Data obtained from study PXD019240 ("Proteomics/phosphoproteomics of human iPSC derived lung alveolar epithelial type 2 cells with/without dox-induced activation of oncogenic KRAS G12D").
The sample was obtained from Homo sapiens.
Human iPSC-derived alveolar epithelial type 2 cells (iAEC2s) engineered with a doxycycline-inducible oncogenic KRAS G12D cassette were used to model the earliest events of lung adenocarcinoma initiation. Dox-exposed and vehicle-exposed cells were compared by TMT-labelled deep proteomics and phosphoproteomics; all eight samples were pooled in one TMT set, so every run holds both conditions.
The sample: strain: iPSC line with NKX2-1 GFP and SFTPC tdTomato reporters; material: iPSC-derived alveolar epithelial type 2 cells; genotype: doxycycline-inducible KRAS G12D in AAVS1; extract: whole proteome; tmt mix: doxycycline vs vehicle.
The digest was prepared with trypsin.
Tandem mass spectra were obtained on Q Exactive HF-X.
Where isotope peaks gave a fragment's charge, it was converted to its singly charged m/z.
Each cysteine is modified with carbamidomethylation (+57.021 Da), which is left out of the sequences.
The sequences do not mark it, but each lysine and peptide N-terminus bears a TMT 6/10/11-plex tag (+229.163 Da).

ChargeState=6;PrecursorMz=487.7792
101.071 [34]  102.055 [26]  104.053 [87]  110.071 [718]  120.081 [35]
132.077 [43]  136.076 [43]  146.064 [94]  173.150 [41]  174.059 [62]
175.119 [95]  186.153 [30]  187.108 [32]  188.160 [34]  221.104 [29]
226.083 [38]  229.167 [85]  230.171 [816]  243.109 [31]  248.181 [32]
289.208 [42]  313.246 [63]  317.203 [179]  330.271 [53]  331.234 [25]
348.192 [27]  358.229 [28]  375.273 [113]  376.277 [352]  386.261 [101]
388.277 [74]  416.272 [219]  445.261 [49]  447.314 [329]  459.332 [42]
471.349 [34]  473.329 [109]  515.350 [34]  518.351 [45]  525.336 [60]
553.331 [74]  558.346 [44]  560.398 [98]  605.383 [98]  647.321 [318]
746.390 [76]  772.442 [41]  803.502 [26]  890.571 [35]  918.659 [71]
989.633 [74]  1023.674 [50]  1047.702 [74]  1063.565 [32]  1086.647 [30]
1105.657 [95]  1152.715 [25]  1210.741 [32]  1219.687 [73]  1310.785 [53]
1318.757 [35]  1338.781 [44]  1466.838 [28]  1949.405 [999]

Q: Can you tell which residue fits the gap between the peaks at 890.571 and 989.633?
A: Taking the difference yields 99.062, in agreement with valine (V), residue mass 99.068.

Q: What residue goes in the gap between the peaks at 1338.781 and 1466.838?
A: The gap is 128.057, which matches glutamine (Q), residue mass 128.059.

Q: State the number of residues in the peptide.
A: Its length is 20 residues.

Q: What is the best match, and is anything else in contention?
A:
#1 SVHLKEGEQHVDDVSSALKR | 99%

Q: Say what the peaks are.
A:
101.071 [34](immonium Q)  102.055 [26](immonium E)  104.053 [87](none)  110.071 [718](immonium H)  120.081 [35](none)
132.077 [43](none)  136.076 [43](none)  146.064 [94](none)  173.150 [41](none)  174.059 [62](none)
175.119 [95](y1+)  186.153 [30](none)  187.108 [32](none)  188.160 [34](none)  221.104 [29](none)
226.083 [38](none)  229.167 [85](none)  230.171 [816](intact tag)  243.109 [31](none)  248.181 [32](none)
289.208 [42](a1+)  313.246 [63](none)  317.203 [179](b1+)  330.271 [53](none)  331.234 [25](none)
348.192 [27](none)  358.229 [28](none)  375.273 [113](none)  376.277 [352](none)  386.261 [101](none)
388.277 [74](a2+)  416.272 [219](b2+)  445.261 [49](none)  447.314 [329](none)  459.332 [42](none)
471.349 [34](none)  473.329 [109](none)  515.350 [34](y2-NH3+)  518.351 [45](none)  525.336 [60](a3+)
553.331 [74](b3+)  558.346 [44](none)  560.398 [98](none)  605.383 [98](none)  647.321 [318](none)
746.390 [76](none)  772.442 [41](none)  803.502 [26](none)  890.571 [35](y6+)  918.659 [71](none)
989.633 [74](y7+)  1023.674 [50](b5+)  1047.702 [74](none)  1063.565 [32](none)  1086.647 [30](y8-H2O+)
1105.657 [95](none)  1152.715 [25](b6+)  1210.741 [32](none)  1219.687 [73](y9+)  1310.785 [53](a8+)
1318.757 [35](y10+)  1338.781 [44](b8+)  1466.838 [28](b9+)  1949.405 [999](none)

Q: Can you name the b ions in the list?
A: b1, b2, b3, b5, b6, b8 and b9.

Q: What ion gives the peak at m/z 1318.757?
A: The m/z 1318.757 peak is y10+, meaning the last 10 residues (VDDVSSALKR), charge 1+.